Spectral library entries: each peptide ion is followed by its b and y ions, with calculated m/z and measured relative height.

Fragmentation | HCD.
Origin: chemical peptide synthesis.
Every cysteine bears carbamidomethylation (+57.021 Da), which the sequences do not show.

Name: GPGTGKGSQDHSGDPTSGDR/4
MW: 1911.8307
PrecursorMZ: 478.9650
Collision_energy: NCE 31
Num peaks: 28
155.08 9 b2
174.09 1 y3++
175.12 11 y1
212.10 3 b3
217.60 6 y4++
268.13 2 y5++
290.15 3 y2
313.15 3 b4
316.65 7 y6++
347.17 23 y3
370.17 1 b5
427.85 7 b14+++
434.20 91 y4
460.20 8 b15+++
493.89 1 b16+++
511.74 4 b11++
515.23 1 y15+++
522.90 1 b17+++
534.24 2 y16+++
535.25 12 y5
567.92 2 y17+++
586.93 13 y18+++
641.28 100 b14++
689.80 13 b15++
708.29 2 y14++
740.33 3 b16++
885.41 2 b10
891.38 1 y9

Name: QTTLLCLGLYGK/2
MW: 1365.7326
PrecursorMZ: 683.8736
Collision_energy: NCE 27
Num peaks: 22
147.11 6 y1
204.13 27 y2
230.11 28 b2
331.16 6 b3
367.20 23 y3
444.25 6 b4
462.25 6 y8++
480.28 8 y4
518.80 4 y9++
537.30 33 y5
557.33 7 b5
569.32 4 y10++
650.39 27 y6
810.42 100 y7
830.44 1 b7
887.47 1 b8
923.50 78 y8
1000.55 1 b9
1036.59 23 y9
1137.63 46 y10
1220.63 3 b11
1238.68 7 y11

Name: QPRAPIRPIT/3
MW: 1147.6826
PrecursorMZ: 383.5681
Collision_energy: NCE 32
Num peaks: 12
120.07 100 y1
330.20 9 y3
348.72 5 y6++
382.22 3 b3
458.78 18 b8++
462.29 12 y8++
486.30 47 y4
510.82 69 y9++
599.39 26 y5
663.39 16 b6
696.44 44 y6
767.48 13 y7

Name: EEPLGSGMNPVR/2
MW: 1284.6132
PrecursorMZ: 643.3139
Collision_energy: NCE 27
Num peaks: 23
175.12 2 y1
259.09 7 b2
274.19 1 y2
356.15 2 b3
371.24 5 y3
409.20 1 y8++
465.74 1 y9++
469.23 1 b4
485.28 3 y4
514.27 100 y10++
526.25 1 b5
578.79 1 y11++
613.28 1 b6
616.32 2 y5
670.30 1 b7
673.35 9 y6
760.38 8 y7
801.34 1 b8
817.40 31 y8
915.39 1 b9
930.48 7 y9
1027.54 14 y10
1111.51 1 b11

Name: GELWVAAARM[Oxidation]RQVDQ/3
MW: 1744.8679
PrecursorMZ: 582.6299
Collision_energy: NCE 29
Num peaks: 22
147.08 2 y1
187.07 32 b2
262.10 2 y2
300.16 14 b3
361.17 1 y3
474.74 1 y7++
486.23 7 b4
489.23 1 y4
510.26 2 y8++
545.77 7 y9++
581.29 46 y10++
585.30 2 b5
629.33 1 b11++
630.83 100 y11++
645.33 1 y5
656.34 1 b6
693.36 1 b12++
723.87 93 y12++
742.89 1 b13++
780.41 31 y13++
792.37 1 y6
800.41 1 b14++

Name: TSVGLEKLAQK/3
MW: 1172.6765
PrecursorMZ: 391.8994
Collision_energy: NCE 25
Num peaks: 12
147.11 16 y1
189.09 22 b2
275.17 2 y2
346.21 4 y3
415.26 7 y7++
443.77 65 y8++
459.29 7 y4
493.31 100 y9++
536.82 74 y10++
587.39 6 y5
716.43 10 y6
886.54 13 y8

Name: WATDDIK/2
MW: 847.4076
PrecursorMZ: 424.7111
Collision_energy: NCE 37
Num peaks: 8
147.11 93 y1
258.12 8 b2
260.20 100 y2
375.22 19 y3
474.20 1 b4
490.25 12 y4
591.30 16 y5
662.34 23 y6

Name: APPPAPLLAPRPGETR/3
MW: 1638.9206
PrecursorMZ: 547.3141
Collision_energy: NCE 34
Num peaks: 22
169.10 17 b2
175.12 3 y1
266.15 5 b3
276.17 14 y2
363.20 1 b4
406.72 1 y7++
434.24 1 b5
442.24 1 y8++
498.78 2 y9++
555.32 1 y10++
559.28 2 y5
603.85 13 y11++
639.37 7 y12++
644.38 1 b7
687.90 54 y13++
736.42 100 y14++
784.95 1 y15++
812.44 1 y7
883.47 1 y8
996.56 1 y9
1206.70 1 y11
1277.73 1 y12

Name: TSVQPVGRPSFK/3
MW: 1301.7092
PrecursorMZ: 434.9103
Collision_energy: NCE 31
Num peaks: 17
147.11 8 y1
189.09 23 b2
288.16 2 b3
294.18 3 y2
346.20 4 y6++
395.73 3 y7++
416.21 1 b4
444.26 100 y8++
478.27 7 y4
508.29 4 y9++
557.82 3 y10++
601.34 8 y11++
691.39 26 y6
790.46 19 y7
825.46 1 b8
887.51 94 y8
1015.57 3 y9

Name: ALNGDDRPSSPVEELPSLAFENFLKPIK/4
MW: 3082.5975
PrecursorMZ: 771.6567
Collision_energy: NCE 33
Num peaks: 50
147.11 11 y1
185.13 46 b2
260.20 3 y2
299.17 9 b3
356.19 2 b4
357.25 50 y3
430.27 2 y7++
471.22 1 b5
485.34 15 y4
494.79 2 y8++
501.96 13 y13+++
507.24 2 b10++
555.76 2 b11++
586.25 1 b6
598.43 6 y5
603.85 9 y10++
605.30 2 b12++
660.39 10 y11++
669.82 4 b13++
691.05 7 y18+++
703.91 7 y12++
734.34 5 b14++
742.35 5 b7
745.50 5 y6
752.43 100 y13++
790.88 2 b15++
808.97 12 y14++
833.46 1 y22+++
839.40 2 b8
839.41 2 b16++
859.54 11 y7
871.80 2 y23+++
873.50 5 y15++
882.92 2 b17++
926.43 2 b9
938.02 11 y16++
967.17 12 y26+++
987.55 2 y17++
988.58 12 y8
1013.46 13 b10
1036.08 3 y18++
1110.52 2 b11
1135.65 19 y9
1206.69 17 y10
1209.59 2 b12
1319.77 4 y11
1406.80 5 y12
1467.67 3 b14
1503.86 34 y13
1580.76 2 b15

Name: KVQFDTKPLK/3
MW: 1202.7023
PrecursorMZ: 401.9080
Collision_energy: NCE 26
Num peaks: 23
147.11 28 y1
179.13 3 y3++
228.17 4 b2
243.18 3 y4++
260.20 8 y2
293.70 100 y5++
351.21 1 y6++
356.23 11 b3
357.25 90 y3
424.75 4 y7++
472.76 4 b8++
485.34 10 y4
488.78 11 y8++
503.30 6 b4
529.31 8 b9++
538.31 24 y9++
586.39 10 y5
618.32 48 b5
701.42 9 y6
719.37 7 b6
847.47 6 b7
848.49 22 y7
976.55 1 y8

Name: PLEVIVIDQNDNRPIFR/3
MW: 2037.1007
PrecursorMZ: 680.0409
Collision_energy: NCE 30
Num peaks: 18
175.12 5 y1
211.14 39 b2
340.19 44 b3
401.74 10 y6++
439.26 30 b4
532.32 4 y4
552.34 12 b5
580.30 26 y9++
637.82 12 y10++
651.41 3 b6
694.36 30 y11++
743.89 66 y12++
800.43 73 y13++
802.47 7 y6
849.97 46 y14++
914.49 100 y15++
917.50 3 y7
971.03 32 y16++